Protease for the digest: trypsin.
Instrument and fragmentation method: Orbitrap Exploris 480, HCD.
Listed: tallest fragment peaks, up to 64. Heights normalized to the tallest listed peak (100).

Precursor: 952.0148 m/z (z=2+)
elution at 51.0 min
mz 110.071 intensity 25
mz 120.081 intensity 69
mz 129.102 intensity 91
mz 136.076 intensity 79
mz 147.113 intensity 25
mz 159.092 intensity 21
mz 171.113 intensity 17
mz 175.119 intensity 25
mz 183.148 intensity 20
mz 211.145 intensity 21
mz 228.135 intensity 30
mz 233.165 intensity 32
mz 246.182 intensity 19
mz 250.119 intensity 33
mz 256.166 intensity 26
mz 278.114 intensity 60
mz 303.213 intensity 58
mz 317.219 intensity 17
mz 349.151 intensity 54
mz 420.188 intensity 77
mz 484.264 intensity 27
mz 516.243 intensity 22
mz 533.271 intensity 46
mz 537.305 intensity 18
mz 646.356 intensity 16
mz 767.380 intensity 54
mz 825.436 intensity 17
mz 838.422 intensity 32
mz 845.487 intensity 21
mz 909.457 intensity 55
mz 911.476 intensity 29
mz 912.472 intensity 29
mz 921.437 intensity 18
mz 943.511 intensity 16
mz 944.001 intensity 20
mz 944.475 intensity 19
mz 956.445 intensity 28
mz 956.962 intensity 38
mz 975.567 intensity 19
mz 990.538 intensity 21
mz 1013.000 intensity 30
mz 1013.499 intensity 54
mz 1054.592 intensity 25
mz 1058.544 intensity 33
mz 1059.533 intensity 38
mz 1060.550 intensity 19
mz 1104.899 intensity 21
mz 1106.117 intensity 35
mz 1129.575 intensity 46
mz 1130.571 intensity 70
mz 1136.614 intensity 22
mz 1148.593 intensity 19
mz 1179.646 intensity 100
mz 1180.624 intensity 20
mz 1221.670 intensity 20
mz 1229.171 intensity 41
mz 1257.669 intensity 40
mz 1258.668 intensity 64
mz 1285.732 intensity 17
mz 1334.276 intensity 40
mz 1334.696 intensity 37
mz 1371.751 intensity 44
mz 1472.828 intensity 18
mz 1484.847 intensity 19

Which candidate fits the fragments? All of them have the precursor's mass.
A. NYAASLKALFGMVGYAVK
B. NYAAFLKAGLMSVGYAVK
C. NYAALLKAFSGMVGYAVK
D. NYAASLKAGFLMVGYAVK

It is C, NYAALLKAFSGMVGYAVK.

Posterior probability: 0.99
Fragment ions: y1-H2O at 129.10, imm Y at 136.08, b4 at 420.19, imm F at 120.08, b2 at 278.11, b3 at 349.15, b5 at 533.27, y11 at 1129.58, y12 at 1257.67, a2 at 250.12, y10 at 1058.54, y9 13C at 912.47, y9 at 911.48, int. AAL at 256.17, y1 at 147.11, b11 at 1136.61, b5-NH3 at 516.24, b8 at 845.49, y2 at 246.18, y5 at 537.31, y3 at 317.22, b6 at 646.36